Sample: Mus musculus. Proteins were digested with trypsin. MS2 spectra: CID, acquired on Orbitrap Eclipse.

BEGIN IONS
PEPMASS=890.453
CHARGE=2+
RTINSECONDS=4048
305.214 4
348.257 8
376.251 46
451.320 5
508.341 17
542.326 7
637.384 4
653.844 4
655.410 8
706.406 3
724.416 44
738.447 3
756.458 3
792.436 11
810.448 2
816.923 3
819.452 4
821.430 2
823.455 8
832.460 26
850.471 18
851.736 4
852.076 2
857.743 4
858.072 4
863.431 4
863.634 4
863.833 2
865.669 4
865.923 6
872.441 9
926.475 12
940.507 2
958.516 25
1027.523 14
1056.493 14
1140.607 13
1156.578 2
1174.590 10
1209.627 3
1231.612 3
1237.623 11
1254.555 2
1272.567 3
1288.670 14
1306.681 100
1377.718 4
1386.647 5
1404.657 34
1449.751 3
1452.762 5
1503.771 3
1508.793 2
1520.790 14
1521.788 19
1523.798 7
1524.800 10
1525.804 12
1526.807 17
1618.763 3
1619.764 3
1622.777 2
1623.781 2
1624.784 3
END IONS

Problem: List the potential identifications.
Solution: [+304.2071]-APS[+79.9663]LTSDSEGK[+304.2071]
Estimated confidence: 99%
Lower-ranked matches: n/a

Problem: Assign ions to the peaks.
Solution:
305.214: tag ion
348.257: a1+
376.251: b1+
451.320: y1+
508.341: y2+
542.326: b3-H3PO4+
637.384: y3+
653.844: y10-H3PO4++
655.410: b4-H3PO4+
706.406: y4-H2O+
724.416: y4+
756.458: b5-H3PO4+
821.430: y5-H2O+
926.475: y6+
958.516: b7-H3PO4+
1027.523: y7+
1056.493: b7+
1140.607: y8+
1174.590: b9-H3PO4+
1209.627: y9-H3PO4+
1231.612: b10-H3PO4+
1254.555: b9-H2O+
1272.567: b9+
1306.681: y10-H3PO4+
1386.647: y10-H2O+
1404.657: y10+

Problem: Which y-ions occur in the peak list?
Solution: y1, y2, y3, y4, y6, y7, y8 and y10.

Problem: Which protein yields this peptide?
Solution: Protein transport protein Sec16A (Sec16a, E9QAT4), residues 2099 to 2109.

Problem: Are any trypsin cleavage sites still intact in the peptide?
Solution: No.